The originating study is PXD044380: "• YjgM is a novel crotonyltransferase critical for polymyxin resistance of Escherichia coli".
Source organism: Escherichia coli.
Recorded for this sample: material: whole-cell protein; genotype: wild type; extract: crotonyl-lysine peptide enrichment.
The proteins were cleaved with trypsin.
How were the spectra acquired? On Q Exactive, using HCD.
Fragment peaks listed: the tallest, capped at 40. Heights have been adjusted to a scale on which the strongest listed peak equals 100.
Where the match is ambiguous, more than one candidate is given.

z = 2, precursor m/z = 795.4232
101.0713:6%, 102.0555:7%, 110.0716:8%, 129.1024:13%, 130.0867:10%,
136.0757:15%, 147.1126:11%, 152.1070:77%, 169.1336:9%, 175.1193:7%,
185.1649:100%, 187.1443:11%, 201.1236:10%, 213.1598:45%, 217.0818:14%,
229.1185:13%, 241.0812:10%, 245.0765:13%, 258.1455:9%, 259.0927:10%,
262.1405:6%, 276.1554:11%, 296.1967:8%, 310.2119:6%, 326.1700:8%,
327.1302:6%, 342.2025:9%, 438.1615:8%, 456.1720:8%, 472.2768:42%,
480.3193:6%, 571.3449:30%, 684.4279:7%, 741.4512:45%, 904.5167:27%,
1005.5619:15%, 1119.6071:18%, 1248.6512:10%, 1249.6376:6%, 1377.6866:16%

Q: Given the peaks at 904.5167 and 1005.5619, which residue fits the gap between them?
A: A residue mass of 101.0477, that of threonine (T), matches the observed gap of 101.0452.

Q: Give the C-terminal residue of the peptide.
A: Residue: lysine (K).

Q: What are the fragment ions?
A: y1 (147.1126), y2 (276.1554), y3 (472.2768), y4 (571.3449), y5 (684.4279), y6 (741.4512), y7 (904.5167), y8 (1005.5619), y9 (1119.6071), y10 (1248.6512), y11 (1377.6866), b2 (213.1598), b3 (342.2025), y1-18 (129.1024), y1-17 (130.0867), y2-18 (258.1455), a2 (185.1649), internal VE-28 (201.1236), internal VE (229.1185), internal EE-18 (241.0812), internal EE (259.0927), internal VK[+68.0262] (296.1967), internal K[+68.0262]E (326.1700), imm(E) (102.0555), imm(Y) (136.0757)

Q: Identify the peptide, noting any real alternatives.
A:
1. IVEENTYGIVK[+68.0262]EK, probability 0.99

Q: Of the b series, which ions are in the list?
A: b2 and b3.